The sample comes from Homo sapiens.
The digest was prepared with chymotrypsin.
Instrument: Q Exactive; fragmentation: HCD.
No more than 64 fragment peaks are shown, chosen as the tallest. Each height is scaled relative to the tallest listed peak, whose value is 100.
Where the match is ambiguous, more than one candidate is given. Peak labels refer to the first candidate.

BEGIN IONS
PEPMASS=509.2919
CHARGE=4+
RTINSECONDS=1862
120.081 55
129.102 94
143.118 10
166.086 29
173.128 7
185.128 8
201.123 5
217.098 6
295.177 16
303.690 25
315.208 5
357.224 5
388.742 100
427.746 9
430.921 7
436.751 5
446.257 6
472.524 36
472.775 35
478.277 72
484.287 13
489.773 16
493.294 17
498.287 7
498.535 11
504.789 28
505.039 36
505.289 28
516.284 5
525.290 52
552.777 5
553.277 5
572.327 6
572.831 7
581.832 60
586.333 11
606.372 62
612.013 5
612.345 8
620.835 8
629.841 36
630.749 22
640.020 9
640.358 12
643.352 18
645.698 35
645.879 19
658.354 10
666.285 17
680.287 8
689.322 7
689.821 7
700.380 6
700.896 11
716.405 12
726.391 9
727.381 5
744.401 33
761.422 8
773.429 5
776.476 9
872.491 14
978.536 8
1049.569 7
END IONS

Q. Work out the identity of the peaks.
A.
m/z 166.086: y1 +F
m/z 478.277: y4 +GRV
m/z 606.372: y5 +K
m/z 303.690: y5++
m/z 776.476: y7 +GL
m/z 388.742: y7++
m/z 446.257: y8++ +D
m/z 978.536: y9 +S
m/z 489.773: y9++
m/z 1049.569: y10 +A
m/z 525.290: y10++
m/z 581.832: y11++ +I
m/z 645.879: y12++ +K
m/z 430.921: y12+++
m/z 612.013: y17+++
m/z 645.698: y18+++ +T
m/z 201.123: b2 +VT
m/z 357.224: b3 +R
m/z 586.333: b5 +TQ
m/z 643.352: b6 +G
m/z 744.401: b7 +T
m/z 872.491: b8 +K
m/z 436.751: b8++
m/z 493.294: b9++ +I
m/z 572.327: b11++ +AS
m/z 629.841: b12++ +D
m/z 658.354: b13++ +G
m/z 295.177: y5-NH3++
m/z 516.284: y10-H2O++
m/z 572.831: y11-H2O++
m/z 716.405: y14-NH3++
m/z 726.391: b7-H2O
m/z 427.746: b8-H2O++
m/z 484.287: b9-H2O++
m/z 620.835: b12-H2O++
m/z 173.128: a2
m/z 504.789: precursor-H2O++++
m/z 505.039: precursor-NH3++++
m/z 185.128: internal IA
m/z 120.081: Imm-F
m/z 505.289: precursor-NH3++++ 13C
m/z 612.345: y17+++ 13C

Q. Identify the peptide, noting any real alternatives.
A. VTRTQGTKIASDGLKGRVF - 0.99